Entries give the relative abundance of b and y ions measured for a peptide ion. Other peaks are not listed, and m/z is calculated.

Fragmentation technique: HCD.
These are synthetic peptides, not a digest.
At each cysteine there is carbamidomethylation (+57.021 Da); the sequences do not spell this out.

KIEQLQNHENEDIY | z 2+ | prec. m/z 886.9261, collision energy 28
182.08|2% y1
242.19|2% b2
295.17|2% y2
371.23|2% b3
496.27|1% b8 2+
560.79|5% b9 2+
612.37|4% b5
617.81|8% b10 2+
682.33|12% b11 2+
739.85|100% b12 2+
796.39|38% b13 2+
854.47|3% b7
919.38|3% y7
991.53|5% b8
1033.42|2% y8
1120.57|4% b9
1161.48|1% y9
1234.62|1% b10
1274.56|1% y10
1531.67|1% y12

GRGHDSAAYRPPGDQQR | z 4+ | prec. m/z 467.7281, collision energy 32
175.12|8% y1
204.61|30% b4 2+
214.13|1% b2
262.12|64% b5 2+
303.18|2% y2
305.64|64% b6 2+
341.16|20% b7 2+
357.84|3% b10 3+
376.68|6% b8 2+
390.19|2% b11 3+
399.20|8% y7 2+
408.21|29% b4
420.21|3% y11 3+
431.24|20% y3
441.55|2% b13 3+
458.21|3% b9 2+
477.25|10% y8 2+
523.24|9% b5
536.26|3% b10 2+
546.26|4% y4
552.26|4% y15 3+
558.78|48% y9 2+
594.30|100% y10 2+
603.28|4% y5
604.29|2% y16 3+
610.27|4% b6
629.82|76% y11 2+
673.33|62% y12 2+
681.31|4% b7
700.34|5% y6
719.33|3% b14 2+
730.85|18% y13 2+
752.34|2% b8
797.39|16% y7

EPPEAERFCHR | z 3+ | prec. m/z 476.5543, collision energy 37
175.12|37% y1
227.10|12% b2
312.18|5% y2
388.19|9% y5 2+
452.71|4% y6 2+
472.21|5% y3
488.23|34% y7 2+
552.75|30% y8 2+
601.28|100% y9 2+
619.28|9% y4
649.81|1% y10 2+
904.42|1% y6

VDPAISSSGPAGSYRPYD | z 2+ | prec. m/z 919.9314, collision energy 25
215.10|3% b2
297.11|1% y2
312.16|5% b3
383.19|28% b4
394.16|13% y3
496.28|30% b5
513.24|1% y9 2+
541.75|1% y10 2+
550.26|6% y4
583.31|9% b6
628.78|1% y12 2+
670.34|4% b7
672.30|1% y13 2+
713.33|5% y5
723.35|1% b15 2+
728.84|4% y14 2+
757.37|5% b8
764.36|1% y15 2+
771.88|1% b16 2+
800.36|4% y6
812.88|100% y16 2+
814.39|5% b9
853.41|1% b17 2+
857.38|11% y7
870.40|3% y17 2+
911.45|2% b10
928.42|1% y8
982.48|2% b11
1025.47|19% y9
1039.51|1% b12
1082.49|24% y10
1126.54|1% b13
1169.52|17% y11
1256.55|18% y12
1289.60|1% b14
1343.59|49% y13
1445.70|6% b15
1456.67|9% y14
1527.71|2% y15
1624.76|2% y16